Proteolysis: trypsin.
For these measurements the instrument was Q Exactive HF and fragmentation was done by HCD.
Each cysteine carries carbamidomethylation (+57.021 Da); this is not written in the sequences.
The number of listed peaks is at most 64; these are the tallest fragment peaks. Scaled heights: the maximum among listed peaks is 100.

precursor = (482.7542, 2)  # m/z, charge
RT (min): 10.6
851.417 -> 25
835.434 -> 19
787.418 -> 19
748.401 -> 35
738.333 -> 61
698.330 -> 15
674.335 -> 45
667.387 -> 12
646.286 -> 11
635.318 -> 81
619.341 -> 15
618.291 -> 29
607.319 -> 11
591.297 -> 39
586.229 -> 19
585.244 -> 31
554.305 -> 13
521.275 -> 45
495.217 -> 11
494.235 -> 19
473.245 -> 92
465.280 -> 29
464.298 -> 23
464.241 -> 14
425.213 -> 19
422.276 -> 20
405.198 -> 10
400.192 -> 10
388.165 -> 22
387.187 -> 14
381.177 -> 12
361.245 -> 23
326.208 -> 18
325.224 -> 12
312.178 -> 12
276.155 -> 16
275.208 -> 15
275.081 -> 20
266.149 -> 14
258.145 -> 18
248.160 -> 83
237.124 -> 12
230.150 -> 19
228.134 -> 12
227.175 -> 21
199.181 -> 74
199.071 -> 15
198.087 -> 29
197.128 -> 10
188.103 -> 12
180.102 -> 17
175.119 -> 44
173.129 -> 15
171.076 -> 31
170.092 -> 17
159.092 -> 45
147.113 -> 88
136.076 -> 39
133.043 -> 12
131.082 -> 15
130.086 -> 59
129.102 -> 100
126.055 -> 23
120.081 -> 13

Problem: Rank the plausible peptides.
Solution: {"ILM(ox)SVEEK": "confident"}

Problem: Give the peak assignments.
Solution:
mz,ion
129.102,y1-H2O
130.086,y1-NH3
147.113,y1
199.181,a2
227.175,b2
258.145,y2-H2O
276.155,y2
387.187,y3-H2O
405.198,y3
591.297,y5
674.335,y6-CH4SO
738.333,y6
787.418,y7-CH4SO
851.417,y7
Probable co-eluting peptide: QSLNCLTK/2 at m/z 482.25, with y2 248.160, y3 361.245, y4 521.275, y5 635.318, y6 748.401, y7 835.434